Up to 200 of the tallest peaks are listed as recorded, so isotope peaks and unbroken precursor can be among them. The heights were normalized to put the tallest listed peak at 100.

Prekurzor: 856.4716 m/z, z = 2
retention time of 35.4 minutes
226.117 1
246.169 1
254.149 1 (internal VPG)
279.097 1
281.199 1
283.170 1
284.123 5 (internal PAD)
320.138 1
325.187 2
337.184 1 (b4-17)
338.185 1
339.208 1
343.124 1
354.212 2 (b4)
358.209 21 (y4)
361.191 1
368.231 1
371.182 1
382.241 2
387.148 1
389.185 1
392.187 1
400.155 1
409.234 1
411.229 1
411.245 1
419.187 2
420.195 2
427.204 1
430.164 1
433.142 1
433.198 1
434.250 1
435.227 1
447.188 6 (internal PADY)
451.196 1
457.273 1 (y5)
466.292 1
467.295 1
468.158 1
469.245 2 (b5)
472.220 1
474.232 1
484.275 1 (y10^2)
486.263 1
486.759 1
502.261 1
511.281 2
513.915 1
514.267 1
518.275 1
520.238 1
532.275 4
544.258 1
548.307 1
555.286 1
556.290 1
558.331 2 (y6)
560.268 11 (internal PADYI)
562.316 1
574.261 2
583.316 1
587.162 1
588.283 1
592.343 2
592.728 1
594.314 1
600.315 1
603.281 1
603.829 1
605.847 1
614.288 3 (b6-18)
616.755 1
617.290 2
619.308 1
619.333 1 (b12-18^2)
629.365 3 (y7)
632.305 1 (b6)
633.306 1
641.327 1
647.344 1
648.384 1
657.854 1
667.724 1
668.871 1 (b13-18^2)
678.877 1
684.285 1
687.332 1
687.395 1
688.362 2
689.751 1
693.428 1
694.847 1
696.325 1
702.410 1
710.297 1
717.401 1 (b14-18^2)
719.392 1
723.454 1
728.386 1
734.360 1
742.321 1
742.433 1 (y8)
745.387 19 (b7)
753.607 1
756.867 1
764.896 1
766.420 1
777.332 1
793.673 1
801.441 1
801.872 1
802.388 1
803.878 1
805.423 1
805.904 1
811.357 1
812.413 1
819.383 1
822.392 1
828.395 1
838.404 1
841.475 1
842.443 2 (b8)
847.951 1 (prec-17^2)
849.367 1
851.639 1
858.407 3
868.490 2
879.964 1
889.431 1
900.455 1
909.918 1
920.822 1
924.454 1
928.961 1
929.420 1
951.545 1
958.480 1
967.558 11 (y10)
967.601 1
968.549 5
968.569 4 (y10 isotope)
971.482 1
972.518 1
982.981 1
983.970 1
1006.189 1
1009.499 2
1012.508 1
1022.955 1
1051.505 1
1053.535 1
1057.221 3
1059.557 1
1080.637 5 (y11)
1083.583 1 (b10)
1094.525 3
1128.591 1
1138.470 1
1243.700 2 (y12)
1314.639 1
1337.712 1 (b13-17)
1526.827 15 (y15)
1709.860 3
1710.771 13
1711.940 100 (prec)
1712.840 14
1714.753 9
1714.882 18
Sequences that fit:
- GKPADYIPQLATVPGGK: almost certain
Modified residues: none
Chemical formula: C78H126N20O23
Calculated mass: 1710.9305 Da
Precursor mass error: -1.1 ppm
Matched intensity: 51%
Cleavages seen: 11 of 16
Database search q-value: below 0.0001
Precursor neutral mass: 1710.929 Da
Order taken from the database: G1-K2, P3-A4, P14-K17

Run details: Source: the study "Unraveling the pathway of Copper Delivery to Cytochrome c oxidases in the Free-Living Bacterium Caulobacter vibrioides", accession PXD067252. The sample material stems from Caulobacter vibrioides NA1000. Digested with trypsin. Instrument of acquisition: timsTOF Pro.